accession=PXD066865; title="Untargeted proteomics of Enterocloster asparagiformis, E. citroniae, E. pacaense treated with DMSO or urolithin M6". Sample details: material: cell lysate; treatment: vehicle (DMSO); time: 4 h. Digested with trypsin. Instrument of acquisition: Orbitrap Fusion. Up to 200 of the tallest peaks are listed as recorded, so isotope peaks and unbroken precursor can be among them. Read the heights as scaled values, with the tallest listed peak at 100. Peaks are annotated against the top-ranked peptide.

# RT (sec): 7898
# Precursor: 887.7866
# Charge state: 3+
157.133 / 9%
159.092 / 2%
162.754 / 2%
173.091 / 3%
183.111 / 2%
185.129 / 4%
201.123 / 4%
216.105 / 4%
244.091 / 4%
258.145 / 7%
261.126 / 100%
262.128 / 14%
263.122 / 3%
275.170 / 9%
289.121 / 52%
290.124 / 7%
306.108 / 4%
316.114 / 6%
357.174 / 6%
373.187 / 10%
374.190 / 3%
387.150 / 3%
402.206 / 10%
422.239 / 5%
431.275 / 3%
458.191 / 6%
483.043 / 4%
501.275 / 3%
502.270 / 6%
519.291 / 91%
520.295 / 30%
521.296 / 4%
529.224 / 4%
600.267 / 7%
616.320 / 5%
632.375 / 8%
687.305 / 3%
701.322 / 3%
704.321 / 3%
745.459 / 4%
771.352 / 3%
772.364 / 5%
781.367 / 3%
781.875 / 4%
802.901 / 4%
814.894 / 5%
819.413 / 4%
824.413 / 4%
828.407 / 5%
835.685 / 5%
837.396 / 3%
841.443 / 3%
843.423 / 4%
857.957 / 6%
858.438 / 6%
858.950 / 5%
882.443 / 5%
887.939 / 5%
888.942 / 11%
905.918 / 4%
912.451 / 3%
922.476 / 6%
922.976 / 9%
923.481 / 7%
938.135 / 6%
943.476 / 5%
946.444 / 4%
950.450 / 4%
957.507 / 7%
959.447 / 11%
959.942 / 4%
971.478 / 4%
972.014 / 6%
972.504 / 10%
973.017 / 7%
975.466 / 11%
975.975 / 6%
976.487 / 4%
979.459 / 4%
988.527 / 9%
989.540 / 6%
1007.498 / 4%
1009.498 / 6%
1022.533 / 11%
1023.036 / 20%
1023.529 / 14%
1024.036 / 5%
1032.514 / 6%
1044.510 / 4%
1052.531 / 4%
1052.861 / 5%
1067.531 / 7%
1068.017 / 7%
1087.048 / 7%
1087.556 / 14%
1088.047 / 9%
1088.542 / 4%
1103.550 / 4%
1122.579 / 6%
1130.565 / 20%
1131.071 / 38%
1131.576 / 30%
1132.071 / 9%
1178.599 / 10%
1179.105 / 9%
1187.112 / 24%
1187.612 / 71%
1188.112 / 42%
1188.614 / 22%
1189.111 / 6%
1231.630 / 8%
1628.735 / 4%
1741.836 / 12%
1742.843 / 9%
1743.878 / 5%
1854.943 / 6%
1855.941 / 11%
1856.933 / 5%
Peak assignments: 275.170 is y2 +QK | 422.239 is y3 +F | 519.291 is y4 +P | 632.375 is y5 +I | 745.459 is y6 +L | 857.957 is y14 2+ | 922.476 is y15 2+ +E | 972.014 is y16 2+ +V | 1022.533 is y17 2+ +T | 1087.048 is y18 2+ +E | 1130.565 is y19 2+ +S | 1187.112 is y20 2+ +L | 289.121 is b2 +(fo)-M(ox)I | 402.206 is b3 +L | 837.396 is b14 2+ | 258.145 is y2-NH3 | 502.270 is y4-NH3 | 1178.599 is y20-NH3 2+ | 600.267 is b5-H2O | 701.322 is b6-H2O | 828.407 is b14-H2O 2+ | 261.126 is a2 | 157.133 is int AL-CO | 183.111 is int LS-H2O | 185.129 is int AL | 201.123 is int LS | 244.091 is int NE | 357.174 is int VEQ | 373.187 is int PFQ | 262.128 is a2 M+1 | 290.124 is b2 M+1 | 374.190 is int PFQ M+1 | 520.295 is y4 M+1 | 521.296 is y4 M+2 | 922.976 is y15 2+ M+1 | 923.481 is y15 2+ M+2 | 1023.036 is y17 2+ M+1 | 1023.529 is y17 2+ M+2 | 1024.036 is y17 2+ M+3 | 1087.556 is y18 2+ M+1 | 1131.071 is y19 2+ M+1 | 1131.576 is y19 2+ M+2 | 1132.071 is y19 2+ M+3 | 1179.105 is y20-NH3 2+ M+1
Best candidate: (fo)-M(ox)ILSETVEQREEALNELIPFQK
Reliability: highly likely
Elemental formula: C116H189N29O40S; Share of listed intensity explained: 56%; Bonds covered: 13 of 21; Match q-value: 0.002; Measured neutral mass: 2660.338 Da